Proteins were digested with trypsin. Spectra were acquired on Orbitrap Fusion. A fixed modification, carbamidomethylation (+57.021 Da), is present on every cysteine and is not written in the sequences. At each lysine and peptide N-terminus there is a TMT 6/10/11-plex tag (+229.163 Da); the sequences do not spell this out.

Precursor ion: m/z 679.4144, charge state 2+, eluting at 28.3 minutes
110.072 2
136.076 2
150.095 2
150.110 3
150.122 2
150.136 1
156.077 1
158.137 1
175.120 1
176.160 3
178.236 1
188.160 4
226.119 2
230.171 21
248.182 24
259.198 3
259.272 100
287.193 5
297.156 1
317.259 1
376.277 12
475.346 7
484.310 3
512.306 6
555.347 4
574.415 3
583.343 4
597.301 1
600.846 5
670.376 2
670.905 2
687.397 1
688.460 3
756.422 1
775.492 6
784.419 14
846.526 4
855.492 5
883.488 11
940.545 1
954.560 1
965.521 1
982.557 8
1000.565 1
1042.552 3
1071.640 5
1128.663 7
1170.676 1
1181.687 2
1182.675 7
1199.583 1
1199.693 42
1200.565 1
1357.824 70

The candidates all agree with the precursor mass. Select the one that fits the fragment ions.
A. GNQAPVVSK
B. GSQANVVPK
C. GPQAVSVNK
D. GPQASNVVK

GPQASNVVK, candidate D.

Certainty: almost certain, 99%
Peak annotations: 376.28 (y1), 475.35 (y2), 574.42 (y3), 688.46 (y4), 775.49 (y5), 846.53 (y6), 1071.64 (y8), 287.19 (b1), 512.31 (b3), 583.34 (b4), 670.38 (b5), 784.42 (b6), 883.49 (b7), 982.56 (b8), 965.52 (b8-NH3), 259.20 (a1), 484.31 (a3), 555.35 (a4), 756.42 (a6), 855.49 (a7), 954.56 (a8), 670.91 (precursor-NH3 2+), 1357.82 (precursor), 297.16 (int(PQA)), 597.30 (int(PQASNV)), 230.17 (tag ion)